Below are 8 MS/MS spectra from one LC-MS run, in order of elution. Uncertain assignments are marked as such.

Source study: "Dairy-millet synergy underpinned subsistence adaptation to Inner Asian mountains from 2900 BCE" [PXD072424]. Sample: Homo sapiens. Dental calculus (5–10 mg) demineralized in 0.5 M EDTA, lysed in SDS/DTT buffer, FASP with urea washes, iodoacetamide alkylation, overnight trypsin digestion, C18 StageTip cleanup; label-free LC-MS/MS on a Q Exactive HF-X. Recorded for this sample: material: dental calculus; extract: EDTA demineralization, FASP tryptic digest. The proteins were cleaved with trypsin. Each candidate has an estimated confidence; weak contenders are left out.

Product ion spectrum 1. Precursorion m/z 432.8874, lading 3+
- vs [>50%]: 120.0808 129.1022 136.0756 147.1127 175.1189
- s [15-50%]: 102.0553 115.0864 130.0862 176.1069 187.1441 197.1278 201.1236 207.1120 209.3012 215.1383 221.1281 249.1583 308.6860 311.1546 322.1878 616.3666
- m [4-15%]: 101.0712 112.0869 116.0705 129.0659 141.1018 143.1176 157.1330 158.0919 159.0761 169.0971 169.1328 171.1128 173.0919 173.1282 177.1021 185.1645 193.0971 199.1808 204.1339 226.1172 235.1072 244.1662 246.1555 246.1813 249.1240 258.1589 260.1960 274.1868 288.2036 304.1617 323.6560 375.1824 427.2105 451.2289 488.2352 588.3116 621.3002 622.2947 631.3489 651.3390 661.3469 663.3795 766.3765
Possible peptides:
  RW[+31.9898]RDSLEFR | 85%
  other | 15%
Precursor mass error: +2.5 ppm
Bond coverage: 6 of 8
Protein match: Alpha-1-antichymotrypsin (SERPINA3, P01011)
Ion assignments:
y1: 175.1189
y2: 322.1878
y3: 451.2289
y3^2+: 226.1172
y5: 651.3390
y6: 766.3765
b2: 375.1824
b4^2+: 323.6560
b7^2+: 488.2352
y1-NH3: 158.0919
prec-NH3^3+: 427.2105
imm E: 102.0553
imm R-NH3: 112.0869
imm F: 120.0808

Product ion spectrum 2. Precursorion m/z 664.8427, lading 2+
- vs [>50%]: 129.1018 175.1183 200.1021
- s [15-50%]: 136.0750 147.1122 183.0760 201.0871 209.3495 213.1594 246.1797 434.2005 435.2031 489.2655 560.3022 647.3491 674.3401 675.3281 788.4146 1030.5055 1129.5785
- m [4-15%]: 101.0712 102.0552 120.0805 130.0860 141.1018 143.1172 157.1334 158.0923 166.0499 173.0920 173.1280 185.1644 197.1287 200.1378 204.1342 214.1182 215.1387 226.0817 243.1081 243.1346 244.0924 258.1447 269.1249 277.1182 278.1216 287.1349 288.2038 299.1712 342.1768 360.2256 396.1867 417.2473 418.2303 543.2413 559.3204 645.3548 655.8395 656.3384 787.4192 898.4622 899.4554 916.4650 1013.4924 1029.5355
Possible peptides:
  QAVNQIQ[+0.9840]EIQ[+0.9840]R | 55%
  QANVQIQ[+0.9840]EIQ[+0.9840]R | 15%
  other | 30%
Two adjacent residues could be the other way round.
Ion assignments, assuming the first:
y1: 175.1183
y3: 417.2473
y5: 675.3281
y6: 788.4146
y7: 916.4650
y8: 1030.5055
y9: 1129.5785
b2: 200.1021
b3: 299.1712
y1-NH3: 158.0923
y2-NH3: 287.1349
y7-H2O: 898.4622
y7-NH3: 899.4554
y8-NH3: 1013.4924
b2-NH3: 183.0760
b4-NH3: 396.1867
a1: 101.0712
prec-H2O^2+: 655.8395
prec-NH3^2+: 656.3384
internal VN: 214.1182
internal IQ[+0.9840]-CO: 215.1387
internal NQ: 243.1081
internal IQ[+0.9840]: 243.1346
internal VNQ: 342.1768
imm E: 102.0552

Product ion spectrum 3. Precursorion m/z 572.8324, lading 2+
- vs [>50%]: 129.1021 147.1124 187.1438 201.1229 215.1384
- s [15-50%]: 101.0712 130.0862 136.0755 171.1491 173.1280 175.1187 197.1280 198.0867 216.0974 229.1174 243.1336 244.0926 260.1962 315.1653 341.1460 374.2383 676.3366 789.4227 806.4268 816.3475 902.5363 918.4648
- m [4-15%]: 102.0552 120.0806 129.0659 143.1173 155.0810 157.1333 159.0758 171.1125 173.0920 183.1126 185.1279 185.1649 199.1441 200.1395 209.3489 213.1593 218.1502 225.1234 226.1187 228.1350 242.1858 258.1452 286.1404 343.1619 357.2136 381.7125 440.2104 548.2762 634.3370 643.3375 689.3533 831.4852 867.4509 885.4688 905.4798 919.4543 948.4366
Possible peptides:
  ELAN[+0.9840]TIKNIK | 50%
  ELANTIKN[+0.9840]IK | 10%
  other | 40%
Too few site-determining ions to place the modification firmly.
Ion assignments, assuming the first:
y1: 147.1124
y2: 260.1962
y3: 374.2383
y7: 831.4852
y8: 902.5363
b2: 243.1336
b6: 643.3375
b8: 885.4688
y1-H2O: 129.1021
y1-NH3: 130.0862
y2-H2O: 242.1858
y3-NH3: 357.2136
b2-H2O: 225.1234
b8-H2O: 867.4509
a1: 102.0552
a2: 215.1384

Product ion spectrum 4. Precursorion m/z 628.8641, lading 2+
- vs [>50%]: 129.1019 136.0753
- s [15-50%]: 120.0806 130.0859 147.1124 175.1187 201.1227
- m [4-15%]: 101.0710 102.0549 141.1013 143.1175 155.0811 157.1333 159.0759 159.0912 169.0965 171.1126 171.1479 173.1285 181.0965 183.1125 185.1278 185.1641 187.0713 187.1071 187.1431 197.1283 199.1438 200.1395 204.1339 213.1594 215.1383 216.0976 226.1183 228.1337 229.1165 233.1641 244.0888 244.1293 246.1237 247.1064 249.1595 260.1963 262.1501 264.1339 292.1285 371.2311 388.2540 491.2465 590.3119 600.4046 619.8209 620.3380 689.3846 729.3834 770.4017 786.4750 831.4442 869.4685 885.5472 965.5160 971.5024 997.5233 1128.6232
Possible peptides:
  KGLDQN[+0.9840]IVGAIK | 50%
  KGLDQ[+0.9840]NIVGAIK | 40%
Too few site-determining ions to place the modification firmly.
Protein match: BEN domain-containing protein 7 (BEND7, Q8N7W2)
Ion assignments, assuming the first:
y1: 147.1124
y2: 260.1963
y4: 388.2540
y6: 600.4046
y11: 1128.6232
b7: 770.4017
b8: 869.4685
b10: 997.5233
y1-H2O: 129.1019
y1-NH3: 130.0859
y4-NH3: 371.2311
b2-NH3: 169.0965
imm Q: 101.0710

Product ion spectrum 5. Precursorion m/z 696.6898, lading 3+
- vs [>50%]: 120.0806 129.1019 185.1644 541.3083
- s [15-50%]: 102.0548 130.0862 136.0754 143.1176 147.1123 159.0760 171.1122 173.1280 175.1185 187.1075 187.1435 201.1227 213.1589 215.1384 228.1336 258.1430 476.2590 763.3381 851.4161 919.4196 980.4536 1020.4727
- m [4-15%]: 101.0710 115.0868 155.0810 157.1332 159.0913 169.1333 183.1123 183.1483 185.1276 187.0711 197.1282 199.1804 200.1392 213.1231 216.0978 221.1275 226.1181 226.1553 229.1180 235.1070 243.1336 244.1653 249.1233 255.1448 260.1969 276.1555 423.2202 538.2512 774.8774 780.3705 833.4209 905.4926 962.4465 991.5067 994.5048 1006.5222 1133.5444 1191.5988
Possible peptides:
  LVGRDPKN[+0.9840]NLEALEDFEK | 60%
  LVGRDPKNN[+0.9840]LEALEDFEK | 35%
Too few site-determining ions to place the modification firmly.
Protein match: Lipocalin-1 (LCN1, P31025)
Ion assignments, assuming the first:
y1: 147.1123
y2: 276.1555
y3: 423.2202
y4: 538.2512
y6: 780.3705
y7: 851.4161
y8: 980.4536
b2: 213.1589
b5: 541.3083
b15^2+: 833.4209
y1-H2O: 129.1019
y1-NH3: 130.0862
y2-H2O: 258.1430
y6-NH3: 763.3381
y8-H2O: 962.4465
a2: 185.1644
imm E: 102.0548
imm F: 120.0806

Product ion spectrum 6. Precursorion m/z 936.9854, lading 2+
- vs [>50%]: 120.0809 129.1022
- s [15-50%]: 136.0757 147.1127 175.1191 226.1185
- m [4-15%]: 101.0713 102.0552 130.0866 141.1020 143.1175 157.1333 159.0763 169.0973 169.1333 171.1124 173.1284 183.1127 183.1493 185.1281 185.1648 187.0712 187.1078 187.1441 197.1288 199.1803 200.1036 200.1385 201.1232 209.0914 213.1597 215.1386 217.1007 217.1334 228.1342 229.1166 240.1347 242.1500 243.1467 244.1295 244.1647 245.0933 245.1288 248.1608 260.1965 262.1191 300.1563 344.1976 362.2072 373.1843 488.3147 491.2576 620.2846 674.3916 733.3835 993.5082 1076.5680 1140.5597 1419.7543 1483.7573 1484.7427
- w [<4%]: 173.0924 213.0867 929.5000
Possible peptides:
  FNKPFVFLM[+15.9949]IEQ[+0.9840]NTK | 90%
Precursor mass error: +3.8 ppm
Bond coverage: 9 of 14
Protein match: Alpha-1-antitrypsin (SERPINA1, P01009)
Ion assignments:
y1: 147.1127
y2: 248.1608
y3: 362.2072
y5: 620.2846
y6: 733.3835
y8: 993.5082
y9: 1140.5597
y12: 1483.7573
b2: 262.1191
y1-H2O: 129.1022
y1-NH3: 130.0866
y3-H2O: 344.1976
y8-CH4SO: 929.5000
y9-CH4SO: 1076.5680
y12-CH4SO: 1419.7543
b2-NH3: 245.0933
b3-NH3: 373.1843
imm E: 102.0552
imm F: 120.0809

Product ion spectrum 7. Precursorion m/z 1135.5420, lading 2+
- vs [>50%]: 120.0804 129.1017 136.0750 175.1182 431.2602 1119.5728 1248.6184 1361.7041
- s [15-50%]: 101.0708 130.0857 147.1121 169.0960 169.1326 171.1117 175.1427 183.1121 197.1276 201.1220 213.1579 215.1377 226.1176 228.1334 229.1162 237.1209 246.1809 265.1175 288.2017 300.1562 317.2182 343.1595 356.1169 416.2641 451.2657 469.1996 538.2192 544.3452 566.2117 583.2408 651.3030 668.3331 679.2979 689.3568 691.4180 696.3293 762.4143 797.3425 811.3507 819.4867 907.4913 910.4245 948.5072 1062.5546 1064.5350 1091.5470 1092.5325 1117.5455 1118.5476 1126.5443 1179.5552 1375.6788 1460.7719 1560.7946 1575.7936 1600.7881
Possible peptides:
  TYFGAEPQPVN[+0.9840]FVEASDQIR with an M+1 precursor | 85%
  other | 15%
Bond coverage: 10 of 19
Protein match: Serpin B10 (SERPINB10, P48595)
Ion assignments:
y1: 175.1182
y2: 288.2017
y3: 416.2641
y6: 689.3568
y9: 1064.5350
y10: 1179.5552
y12: 1375.6788
y14: 1600.7881
b2: 265.1175
b4: 469.1996
a2: 237.1209
internal VEA: 300.1562
imm Q: 101.0708
imm F: 120.0804
imm Y: 136.0750

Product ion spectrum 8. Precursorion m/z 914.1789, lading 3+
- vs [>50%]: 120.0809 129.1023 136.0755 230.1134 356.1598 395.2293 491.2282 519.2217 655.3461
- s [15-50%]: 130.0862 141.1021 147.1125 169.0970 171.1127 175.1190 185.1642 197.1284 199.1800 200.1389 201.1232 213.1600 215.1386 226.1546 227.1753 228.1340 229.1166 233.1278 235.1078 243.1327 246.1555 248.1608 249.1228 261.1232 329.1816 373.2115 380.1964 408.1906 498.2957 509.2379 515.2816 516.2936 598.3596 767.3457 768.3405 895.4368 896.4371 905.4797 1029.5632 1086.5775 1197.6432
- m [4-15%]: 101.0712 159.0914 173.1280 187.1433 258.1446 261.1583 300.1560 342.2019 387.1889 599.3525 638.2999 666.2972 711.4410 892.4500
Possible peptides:
  TQVLELPFKGDDITM[+15.9949]VLILPKPEK | 75%
  other | 25%
Ion assignments:
y1: 147.1125
y3: 373.2115
y5: 598.3596
y6: 711.4410
b2: 230.1134
b3: 329.1816
y1-H2O: 129.1023
y1-NH3: 130.0862
y2-H2O: 258.1446
imm Q: 101.0712
imm F: 120.0809